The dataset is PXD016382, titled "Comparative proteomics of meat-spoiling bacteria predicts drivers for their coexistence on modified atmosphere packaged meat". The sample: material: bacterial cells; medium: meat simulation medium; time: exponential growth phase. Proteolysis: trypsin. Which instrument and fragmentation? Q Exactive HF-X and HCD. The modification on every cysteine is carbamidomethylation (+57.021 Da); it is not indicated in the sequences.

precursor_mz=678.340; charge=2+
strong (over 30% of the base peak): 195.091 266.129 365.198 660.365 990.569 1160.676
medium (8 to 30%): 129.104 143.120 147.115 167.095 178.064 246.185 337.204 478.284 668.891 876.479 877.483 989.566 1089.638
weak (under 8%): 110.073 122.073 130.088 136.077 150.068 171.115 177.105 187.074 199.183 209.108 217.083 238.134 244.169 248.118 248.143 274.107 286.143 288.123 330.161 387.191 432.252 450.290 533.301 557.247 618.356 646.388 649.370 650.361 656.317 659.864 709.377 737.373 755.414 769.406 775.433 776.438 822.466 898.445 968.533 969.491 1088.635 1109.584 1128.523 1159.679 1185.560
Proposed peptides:
* AVDTAEIVCSYK [probable, 90%]
Monoisotopic mass: 1354.6439 Da
Bond coverage: 8 of 11
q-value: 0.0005
From protein: Histidine phosphatase family protein (BTBSAS_20032, A0A1D2LYI1)
Organism: Brochothrix thermosphacta
Precursor neutral mass: 1354.665 Da
Residues the ladder does not order: A1-V2, C9-Y11
Fragment assignments: [(147.115, "y1"), (557.247, "y4"), (656.317, "y5"), (769.406, "y6"), (898.445, "y7"), (969.491, "y8"), (1185.560, "y10"), (171.115, "b2"), (286.143, "b3"), (387.191, "b4"), (129.104, "y1-H2O"), (130.088, "y1-NH3"), (143.120, "a2"), (136.077, "imm(Y)")]
Further peaks fit a co-eluting peptide: GHAVITELTGEVK (2+), giving b2 195.091, y2 246.185, b3 266.129, b4 365.198, y4 432.252, b5 478.284, y5 533.301, y6 646.388, y7 775.433, y8 876.479, y9 989.566, y10 1088.635, y11 1159.679